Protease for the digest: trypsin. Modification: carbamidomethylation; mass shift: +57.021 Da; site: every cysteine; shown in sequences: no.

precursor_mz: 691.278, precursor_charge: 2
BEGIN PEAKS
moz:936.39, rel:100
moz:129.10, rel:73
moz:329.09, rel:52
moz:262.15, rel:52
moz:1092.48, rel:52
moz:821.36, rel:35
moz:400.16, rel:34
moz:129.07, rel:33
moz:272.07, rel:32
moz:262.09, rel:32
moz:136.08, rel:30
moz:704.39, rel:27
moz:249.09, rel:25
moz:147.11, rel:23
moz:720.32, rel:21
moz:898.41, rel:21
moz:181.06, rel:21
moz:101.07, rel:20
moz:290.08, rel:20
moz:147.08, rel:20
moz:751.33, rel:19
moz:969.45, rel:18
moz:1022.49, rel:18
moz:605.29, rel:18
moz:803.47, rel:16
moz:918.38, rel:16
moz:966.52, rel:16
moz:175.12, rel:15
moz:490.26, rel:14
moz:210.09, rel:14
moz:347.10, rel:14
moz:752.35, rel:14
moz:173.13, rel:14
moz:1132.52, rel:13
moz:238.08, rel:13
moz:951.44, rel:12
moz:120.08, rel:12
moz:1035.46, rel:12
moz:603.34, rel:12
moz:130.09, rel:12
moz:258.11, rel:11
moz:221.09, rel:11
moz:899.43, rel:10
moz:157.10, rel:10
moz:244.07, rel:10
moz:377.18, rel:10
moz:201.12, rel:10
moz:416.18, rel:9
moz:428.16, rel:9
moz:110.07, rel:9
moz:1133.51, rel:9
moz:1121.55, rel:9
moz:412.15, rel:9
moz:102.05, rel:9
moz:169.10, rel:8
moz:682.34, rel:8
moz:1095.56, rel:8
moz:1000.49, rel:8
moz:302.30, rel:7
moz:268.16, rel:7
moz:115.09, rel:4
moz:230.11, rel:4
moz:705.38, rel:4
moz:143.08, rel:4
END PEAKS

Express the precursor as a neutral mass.
That works out to 1380.541 Da: (m/z − 1.00728) × 2.

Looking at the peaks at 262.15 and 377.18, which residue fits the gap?
A residue mass of 115.03, that of aspartate (D), matches the observed gap of 115.03.

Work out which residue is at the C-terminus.
That is arginine (R).

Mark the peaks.
* 102.05 = a1
* 129.10 = int. GV-28
* 157.10 = int. GV
* 175.12 = y1
* 262.09 = a2
* 262.15 = y2
* 272.07 = b2-18
* 290.08 = b2
* 329.09 = b3-18
* 347.10 = b3
* 377.18 = y3
* 428.16 = b4-18
* 490.26 = y4
* 605.29 = y5
* 720.32 = y6
* 821.36 = y7
* 918.38 = y8-18
* 936.39 = y8
* 1035.46 = y9
* 1092.48 = y10

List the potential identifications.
{"ECGVDTDDLDSR": "99%"}

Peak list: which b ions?
b2 and b3.

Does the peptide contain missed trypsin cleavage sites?
Count: 0.

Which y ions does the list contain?
y1, y2, y3, y4, y5, y6, y7, y8, y9 and y10.